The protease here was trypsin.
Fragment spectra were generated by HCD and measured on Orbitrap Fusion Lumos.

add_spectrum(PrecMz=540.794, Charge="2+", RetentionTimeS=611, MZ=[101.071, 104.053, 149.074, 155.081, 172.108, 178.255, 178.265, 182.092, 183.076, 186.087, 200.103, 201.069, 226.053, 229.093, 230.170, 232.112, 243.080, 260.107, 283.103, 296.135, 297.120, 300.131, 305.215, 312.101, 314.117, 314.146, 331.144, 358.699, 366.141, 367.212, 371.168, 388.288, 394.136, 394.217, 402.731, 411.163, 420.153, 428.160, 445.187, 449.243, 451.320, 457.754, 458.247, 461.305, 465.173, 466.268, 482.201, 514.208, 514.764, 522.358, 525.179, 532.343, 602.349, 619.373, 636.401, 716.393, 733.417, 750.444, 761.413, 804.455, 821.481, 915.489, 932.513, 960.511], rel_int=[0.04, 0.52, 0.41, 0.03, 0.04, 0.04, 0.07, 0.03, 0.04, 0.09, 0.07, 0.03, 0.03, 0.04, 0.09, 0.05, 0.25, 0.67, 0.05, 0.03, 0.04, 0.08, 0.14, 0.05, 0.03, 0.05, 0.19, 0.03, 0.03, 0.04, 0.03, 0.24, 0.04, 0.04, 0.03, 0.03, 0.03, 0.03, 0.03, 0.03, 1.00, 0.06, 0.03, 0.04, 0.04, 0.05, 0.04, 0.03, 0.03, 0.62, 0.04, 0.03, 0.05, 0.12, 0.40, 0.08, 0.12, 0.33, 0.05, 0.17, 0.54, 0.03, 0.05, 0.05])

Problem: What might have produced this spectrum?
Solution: MQANNAK(tmtpro) (confident, 98%)

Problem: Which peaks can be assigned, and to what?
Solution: 451.320 = y1 | 260.107 = b2 | 522.358 = y2 | 821.481 = y5 | 104.053 = imm(M) | 636.401 = y3 | 750.444 = y4 | 243.080 = b2-NH3 | 331.144 = b3 | 804.455 = y5-NH3 | 305.215 = intact tag | 733.417 = y4-NH3 | 619.373 = y3-NH3 | 186.087 = int AN | 300.131 = int ANN | 200.103 = int QA | 314.146 = int QAN | 932.513 = y6-NH3 | 232.112 = a2 | 101.071 = imm(Q) | 229.093 = int NN | 367.212 = y4-NH3++ | 172.108 = int QA-CO | 314.117 = b3-NH3 | 445.187 = b4 | 428.160 = b4-NH3 | 371.168 = int ANNA | 402.731 = y5-NH3++

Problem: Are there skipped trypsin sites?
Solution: No site was missed.

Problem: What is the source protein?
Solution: Large ribosomal subunit protein eL29 (Rpl29, P47915), residues 57 to 63.

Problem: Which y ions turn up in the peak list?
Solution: y1, y2, y3, y4 and y5.

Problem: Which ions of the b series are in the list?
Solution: b2, b3 and b4.